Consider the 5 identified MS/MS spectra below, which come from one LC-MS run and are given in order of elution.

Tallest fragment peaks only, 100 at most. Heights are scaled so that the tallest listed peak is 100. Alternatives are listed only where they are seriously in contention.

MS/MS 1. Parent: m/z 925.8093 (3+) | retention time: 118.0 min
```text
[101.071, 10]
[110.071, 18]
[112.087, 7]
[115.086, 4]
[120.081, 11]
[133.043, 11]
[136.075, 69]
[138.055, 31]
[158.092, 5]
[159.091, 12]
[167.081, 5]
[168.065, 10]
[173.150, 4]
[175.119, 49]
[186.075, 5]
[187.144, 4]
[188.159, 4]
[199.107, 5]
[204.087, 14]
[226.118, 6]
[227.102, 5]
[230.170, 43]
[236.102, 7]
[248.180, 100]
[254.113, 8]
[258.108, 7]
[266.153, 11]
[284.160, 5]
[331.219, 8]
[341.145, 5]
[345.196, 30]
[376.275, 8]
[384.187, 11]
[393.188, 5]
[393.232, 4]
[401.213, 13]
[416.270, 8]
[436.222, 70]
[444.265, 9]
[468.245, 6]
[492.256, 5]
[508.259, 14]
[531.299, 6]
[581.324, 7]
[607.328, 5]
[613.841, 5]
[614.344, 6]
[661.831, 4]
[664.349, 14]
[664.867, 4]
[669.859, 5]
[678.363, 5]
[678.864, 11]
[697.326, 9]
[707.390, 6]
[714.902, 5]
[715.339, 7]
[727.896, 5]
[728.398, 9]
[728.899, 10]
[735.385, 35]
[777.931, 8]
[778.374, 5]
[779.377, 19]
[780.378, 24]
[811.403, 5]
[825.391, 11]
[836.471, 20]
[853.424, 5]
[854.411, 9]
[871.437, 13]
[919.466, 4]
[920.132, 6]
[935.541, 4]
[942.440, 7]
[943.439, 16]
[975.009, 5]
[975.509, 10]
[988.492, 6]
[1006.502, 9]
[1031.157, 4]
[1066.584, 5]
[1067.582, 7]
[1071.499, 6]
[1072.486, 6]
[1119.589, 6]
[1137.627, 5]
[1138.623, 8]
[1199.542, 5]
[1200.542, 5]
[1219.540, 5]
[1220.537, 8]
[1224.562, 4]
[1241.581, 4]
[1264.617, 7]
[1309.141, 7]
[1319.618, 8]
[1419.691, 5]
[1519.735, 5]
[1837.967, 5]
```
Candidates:
1. (+229.16)-YDVGAPSSITISLPGTDPQDAERR isolated at M+1 - 0.99
Mods: a TMT 6/10/11-plex tag on the N-terminus; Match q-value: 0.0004; Protein's organism: Mus musculus
Annotation: 101.071 is imm. Q; 112.087 is imm. R-NH3; 136.075 is imm. Y; 158.092 is y1-NH3; 175.119 is y1; 226.118 is GAP internal; 230.170 is cleaved tag; 266.153 is y4^2+; 331.219 is y2; 341.145 is DPQ internal; 393.232 is b1; 436.222 is y7^2+; 508.259 is b2; 531.299 is y4; 607.328 is b3; 664.349 is b4; 697.326 is PQDAER internal; 707.390 is a5; 735.385 is b5; 853.424 is y7-H2O; 854.411 is y7-NH3; 871.437 is y7; 919.466 is b7; 988.492 is b8-H2O; 1006.502 is b8; 1119.589 is b9; 1224.562 is y11-NH3; 1241.581 is y11

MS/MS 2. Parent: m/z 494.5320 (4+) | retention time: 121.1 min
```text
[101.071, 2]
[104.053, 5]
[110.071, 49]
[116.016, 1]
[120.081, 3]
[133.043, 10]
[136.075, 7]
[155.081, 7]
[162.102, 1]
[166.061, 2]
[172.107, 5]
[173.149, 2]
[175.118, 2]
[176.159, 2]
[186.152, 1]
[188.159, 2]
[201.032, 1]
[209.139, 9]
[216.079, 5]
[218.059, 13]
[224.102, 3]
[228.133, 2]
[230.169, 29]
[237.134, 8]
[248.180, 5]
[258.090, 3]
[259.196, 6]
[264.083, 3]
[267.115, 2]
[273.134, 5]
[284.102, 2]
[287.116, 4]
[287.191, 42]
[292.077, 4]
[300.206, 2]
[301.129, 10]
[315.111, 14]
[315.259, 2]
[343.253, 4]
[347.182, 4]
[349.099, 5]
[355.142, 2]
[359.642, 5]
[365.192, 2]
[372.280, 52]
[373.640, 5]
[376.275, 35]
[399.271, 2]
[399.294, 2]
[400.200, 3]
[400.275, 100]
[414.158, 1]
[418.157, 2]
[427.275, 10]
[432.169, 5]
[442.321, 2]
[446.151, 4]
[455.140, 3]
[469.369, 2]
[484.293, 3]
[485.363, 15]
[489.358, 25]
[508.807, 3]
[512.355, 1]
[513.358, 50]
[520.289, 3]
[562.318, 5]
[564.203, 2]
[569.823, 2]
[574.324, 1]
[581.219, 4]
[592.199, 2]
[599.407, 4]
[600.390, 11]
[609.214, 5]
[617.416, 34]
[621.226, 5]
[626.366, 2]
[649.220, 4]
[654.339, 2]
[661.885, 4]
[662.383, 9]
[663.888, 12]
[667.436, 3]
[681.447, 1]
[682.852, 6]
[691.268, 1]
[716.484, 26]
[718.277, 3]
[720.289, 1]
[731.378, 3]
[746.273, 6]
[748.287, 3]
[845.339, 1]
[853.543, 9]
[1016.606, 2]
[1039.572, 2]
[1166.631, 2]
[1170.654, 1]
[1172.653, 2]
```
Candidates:
1. (+229.16)-GLLPGC(+57.02)MYHVQLK(+229.16) isolated at M+1 - 0.99
Mods: a TMT 6/10/11-plex tag on the N-terminus, carbamidomethylation on C6 and a TMT 6/10/11-plex tag on K13; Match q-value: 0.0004; Protein's organism: Mus musculus
Annotation: 101.071 is imm. Q; 104.053 is imm. M; 110.071 is imm. H; 133.043 is imm. C(cam); 136.075 is imm. Y; 155.081 is PG internal; 209.139 is HV-CO internal; 218.059 is GC(+57.02) internal; 228.133 is VQ internal; 230.169 is cleaved tag; 237.134 is HV internal; 259.196 is a1; 264.083 is C(+57.02)M-CO internal; 273.134 is YH-CO internal; 287.191 is b1; 292.077 is C(+57.02)M internal; 301.129 is YH internal; 315.111 is PGC(+57.02) internal; 349.099 is GC(+57.02)M internal; 365.192 is HVQ internal; 372.280 is a2; 376.275 is y1; 400.200 is YHV internal; 400.275 is b2; 427.275 is y5^2+; 432.169 is MYH internal; 446.151 is PGC(+57.02)M internal; 455.140 is C(+57.02)MY internal; 485.363 is a3; 489.358 is y2; 508.807 is y6^2+; 513.358 is b3; 574.324 is y7^2+; 592.199 is C(+57.02)MYH internal; 599.407 is y3-H2O; 600.390 is y3-NH3; 609.214 is PGC(+57.02)MY internal; 617.416 is y3; 654.339 is y8^2+; 667.436 is b5; 682.852 is y9^2+; 716.484 is y4; 731.378 is y10^2+; 746.273 is PGC(+57.02)MYH internal; 853.543 is y5; 1016.606 is y6

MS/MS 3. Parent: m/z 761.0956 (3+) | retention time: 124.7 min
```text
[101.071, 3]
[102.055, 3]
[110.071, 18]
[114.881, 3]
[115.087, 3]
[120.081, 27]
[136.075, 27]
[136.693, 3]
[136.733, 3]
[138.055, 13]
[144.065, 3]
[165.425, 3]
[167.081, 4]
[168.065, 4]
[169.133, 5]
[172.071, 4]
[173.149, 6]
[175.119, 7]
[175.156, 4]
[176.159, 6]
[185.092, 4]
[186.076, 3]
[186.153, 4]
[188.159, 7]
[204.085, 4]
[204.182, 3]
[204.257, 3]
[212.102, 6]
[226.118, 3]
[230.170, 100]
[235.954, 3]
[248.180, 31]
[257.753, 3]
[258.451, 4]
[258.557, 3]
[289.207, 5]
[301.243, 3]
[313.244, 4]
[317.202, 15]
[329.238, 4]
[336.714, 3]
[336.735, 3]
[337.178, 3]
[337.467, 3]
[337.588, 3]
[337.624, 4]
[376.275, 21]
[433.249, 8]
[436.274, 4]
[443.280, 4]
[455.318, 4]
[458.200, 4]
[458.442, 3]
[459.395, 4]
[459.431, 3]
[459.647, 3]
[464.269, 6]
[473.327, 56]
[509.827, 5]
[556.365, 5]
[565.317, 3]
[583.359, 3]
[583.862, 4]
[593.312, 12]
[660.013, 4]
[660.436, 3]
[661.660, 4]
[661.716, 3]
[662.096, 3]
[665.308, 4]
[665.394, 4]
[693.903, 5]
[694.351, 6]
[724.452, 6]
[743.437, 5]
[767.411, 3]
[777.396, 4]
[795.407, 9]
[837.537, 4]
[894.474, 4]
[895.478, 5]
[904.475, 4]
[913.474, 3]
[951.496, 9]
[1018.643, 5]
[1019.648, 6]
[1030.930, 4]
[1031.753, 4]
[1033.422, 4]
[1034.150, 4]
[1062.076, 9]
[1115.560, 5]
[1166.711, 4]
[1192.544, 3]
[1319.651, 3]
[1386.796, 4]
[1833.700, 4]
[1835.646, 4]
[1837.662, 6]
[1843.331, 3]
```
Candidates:
1. (+229.16)-SFETTVGYFGMK(+229.16)PK(+229.16) isolated at M+2 - 0.99
Mods: a TMT 6/10/11-plex tag on the N-terminus, a TMT 6/10/11-plex tag on K12 and a TMT 6/10/11-plex tag on K14; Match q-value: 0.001; Protein's organism: Mus musculus
Annotation: 102.055 is imm. E; 120.081 is imm. F; 136.075 is imm. Y; 230.170 is cleaved tag; 289.207 is a1; 317.202 is b1; 376.275 is y1; 436.274 is a2; 455.318 is y2-H2O; 464.269 is b2; 473.327 is y2; 509.827 is y5^2+; 565.317 is a3; 583.359 is y6^2+; 583.862 is y6^2+ iso1; 593.312 is b3; 767.411 is a5; 777.396 is b5-H2O; 795.407 is b5; 894.474 is b6; 895.478 is b6 iso1; 951.496 is b7; 1018.643 is y5; 1019.648 is y5 iso1

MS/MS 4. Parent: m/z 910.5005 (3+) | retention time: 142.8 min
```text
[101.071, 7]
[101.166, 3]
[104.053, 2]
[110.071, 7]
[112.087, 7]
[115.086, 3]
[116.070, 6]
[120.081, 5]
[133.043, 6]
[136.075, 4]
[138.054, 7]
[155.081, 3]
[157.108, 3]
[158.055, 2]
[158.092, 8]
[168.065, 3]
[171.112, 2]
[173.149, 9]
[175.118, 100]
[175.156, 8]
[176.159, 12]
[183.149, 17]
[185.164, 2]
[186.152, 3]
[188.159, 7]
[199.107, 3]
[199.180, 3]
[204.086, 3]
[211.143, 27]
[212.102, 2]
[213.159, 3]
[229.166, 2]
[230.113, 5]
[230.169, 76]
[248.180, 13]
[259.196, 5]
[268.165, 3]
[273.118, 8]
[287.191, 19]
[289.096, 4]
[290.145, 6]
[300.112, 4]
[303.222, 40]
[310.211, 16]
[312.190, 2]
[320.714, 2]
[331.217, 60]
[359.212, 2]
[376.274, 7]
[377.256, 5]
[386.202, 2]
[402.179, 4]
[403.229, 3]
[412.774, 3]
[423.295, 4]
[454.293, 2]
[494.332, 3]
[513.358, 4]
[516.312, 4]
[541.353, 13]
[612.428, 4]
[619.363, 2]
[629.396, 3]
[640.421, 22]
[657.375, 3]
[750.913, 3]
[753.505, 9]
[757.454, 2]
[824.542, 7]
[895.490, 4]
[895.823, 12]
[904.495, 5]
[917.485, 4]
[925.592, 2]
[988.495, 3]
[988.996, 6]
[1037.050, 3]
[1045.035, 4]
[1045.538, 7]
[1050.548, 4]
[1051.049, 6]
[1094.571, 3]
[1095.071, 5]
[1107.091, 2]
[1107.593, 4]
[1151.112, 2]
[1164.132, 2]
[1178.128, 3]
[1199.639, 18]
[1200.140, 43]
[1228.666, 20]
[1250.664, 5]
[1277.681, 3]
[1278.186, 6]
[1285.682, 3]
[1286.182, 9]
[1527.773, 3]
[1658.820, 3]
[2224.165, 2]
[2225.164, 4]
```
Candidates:
1. (+229.16)-TPLVLATQMC(+57.02)RPTIC(+57.02)QLLIDR isolated at M+1 - 0.99
Mods: a TMT 6/10/11-plex tag on the N-terminus, carbamidomethylation on C10 and carbamidomethylation on C15; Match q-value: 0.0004; Protein's organism: Mus musculus
Annotation: 101.071 is imm. Q; 104.053 is imm. M; 112.087 is imm. R-NH3; 133.043 is imm. C(cam); 157.108 is y1-H2O; 158.092 is y1-NH3; 171.112 is PT-CO internal; 175.118 is y1; 183.149 is PL-CO internal; 185.164 is LV-CO internal; 199.107 is PT internal; 211.143 is PL internal; 212.102 is TQ-H2O internal; 213.159 is LV internal; 230.113 is TQ internal; 230.169 is cleaved tag; 273.118 is y2-NH3; 289.096 is C(+57.02)Q internal; 290.145 is y2; 303.222 is a1; 310.211 is PLV internal; 312.190 is PTI internal; 331.217 is b1; 386.202 is y3-NH3; 402.179 is IC(+57.02)Q internal; 403.229 is y3; 423.295 is PLVL internal; 494.332 is PLVLA internal; 513.358 is a3; 516.312 is y4; 541.353 is b3; 612.428 is a4; 629.396 is y5; 640.421 is b4; 750.913 is b11^2+; 753.505 is b5; 757.454 is y6; 824.542 is b6; 904.495 is precursor-NH3^3+; 917.485 is y7; 925.592 is b7; 988.495 is y16^2+; 988.996 is y16^2+ iso1; 1045.035 is y17^2+; 1045.538 is y17^2+ iso1; 1050.548 is b16^2+; 1051.049 is b16^2+ iso1; 1094.571 is y18^2+; 1095.071 is y18^2+ iso1; 1107.091 is b17^2+; 1107.593 is b17^2+ iso1; 1151.112 is y19^2+; 1199.639 is y20^2+; 1200.140 is y20^2+ iso1; 1228.666 is y10; 1277.681 is b20^2+; 1278.186 is b20^2+ iso1; 1527.773 is y12-NH3; 1658.820 is y13-NH3

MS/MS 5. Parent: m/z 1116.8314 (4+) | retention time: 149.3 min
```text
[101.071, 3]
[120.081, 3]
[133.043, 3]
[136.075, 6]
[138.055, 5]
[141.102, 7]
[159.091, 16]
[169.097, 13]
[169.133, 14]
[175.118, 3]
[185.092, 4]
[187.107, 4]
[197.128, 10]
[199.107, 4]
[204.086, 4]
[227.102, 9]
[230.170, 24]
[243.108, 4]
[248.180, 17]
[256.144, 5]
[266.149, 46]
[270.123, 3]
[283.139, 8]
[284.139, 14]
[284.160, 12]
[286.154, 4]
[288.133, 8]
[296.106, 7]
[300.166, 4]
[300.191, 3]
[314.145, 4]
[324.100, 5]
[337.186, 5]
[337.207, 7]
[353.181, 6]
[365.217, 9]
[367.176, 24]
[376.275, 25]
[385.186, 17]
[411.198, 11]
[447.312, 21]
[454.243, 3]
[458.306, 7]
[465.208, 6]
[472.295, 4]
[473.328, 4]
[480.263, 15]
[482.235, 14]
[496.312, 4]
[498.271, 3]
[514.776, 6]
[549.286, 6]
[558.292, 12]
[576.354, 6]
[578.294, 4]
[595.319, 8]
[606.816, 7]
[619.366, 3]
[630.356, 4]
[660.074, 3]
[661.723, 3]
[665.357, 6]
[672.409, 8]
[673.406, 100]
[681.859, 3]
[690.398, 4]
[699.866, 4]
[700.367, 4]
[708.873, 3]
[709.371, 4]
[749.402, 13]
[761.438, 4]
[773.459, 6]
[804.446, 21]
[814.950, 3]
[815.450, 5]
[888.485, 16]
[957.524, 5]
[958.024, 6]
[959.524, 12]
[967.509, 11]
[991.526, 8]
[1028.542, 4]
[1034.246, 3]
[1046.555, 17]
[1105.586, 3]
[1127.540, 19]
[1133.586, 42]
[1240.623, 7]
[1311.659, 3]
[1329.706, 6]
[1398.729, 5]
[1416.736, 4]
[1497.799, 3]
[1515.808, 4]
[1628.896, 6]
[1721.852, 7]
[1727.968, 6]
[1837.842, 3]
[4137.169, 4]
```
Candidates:
1. (+229.16)-LESLTDASSPVSVLVWTTQPWTIPANQAIC(+57.02)YMPEAK(+229.16) isolated at M+2 - 0.98
Mods: a TMT 6/10/11-plex tag on the N-terminus, carbamidomethylation on C30 and a TMT 6/10/11-plex tag on K36; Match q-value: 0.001; Protein's organism: Mus musculus
Annotation: 101.071 is imm. Q; 133.043 is imm. C(cam); 136.075 is imm. Y; 141.102 is PA-CO internal; 159.091 is imm. W; 169.097 is PA internal; 169.133 is PV-CO internal; 185.092 is SP internal; 187.107 is VS internal; 197.128 is PV internal; 199.107 is PE-CO internal; 227.102 is PE internal; 230.170 is cleaved tag; 243.108 is NQ internal; 256.144 is PW-CO internal; 266.149 is SPV-H2O internal; 270.123 is WT-H2O internal; 283.139 is PAN internal; 284.139 is PW internal; 284.160 is SPV internal; 286.154 is VW internal; 288.133 is WT internal; 296.106 is C(+57.02)Y-CO internal; 300.191 is SVL internal; 314.145 is ANQ internal; 324.100 is C(+57.02)Y internal; 337.207 is y4^2+; 367.176 is PWT-H2O internal; 376.275 is y1; 385.186 is PWT internal; 411.198 is PANQ internal; 447.312 is y2; 472.295 is b2; 482.235 is PANQA internal; 496.312 is PVSVL internal; 498.271 is PWTI internal; 576.354 is y3; 595.319 is PWTIP internal; 672.409 is b4; 673.406 is y4; 773.459 is b5; 804.446 is y5; 888.485 is b6; 959.524 is b7; 967.509 is y6; 1028.542 is b8-H2O; 1046.555 is b8; 1105.586 is a9; 1127.540 is y7; 1133.586 is b9; 1240.623 is y8; 1311.659 is y9; 1329.706 is b11; 1398.729 is b12-H2O; 1416.736 is b12; 1497.799 is b13-H2O; 1515.808 is b13; 1628.896 is b14; 1721.852 is y13; 1727.968 is b15

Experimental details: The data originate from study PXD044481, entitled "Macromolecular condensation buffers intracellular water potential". The sample material stems from Mus musculus. Sample conditions: material: primary lung fibroblasts; tmt channels: control, hypoosmotic, hyperosmotic, low temperature, high temperature (duplicates) mixed in one run. The digesting enzyme was trypsin. The mass spectrometer used was Q Exactive, with HCD as the fragmentation method.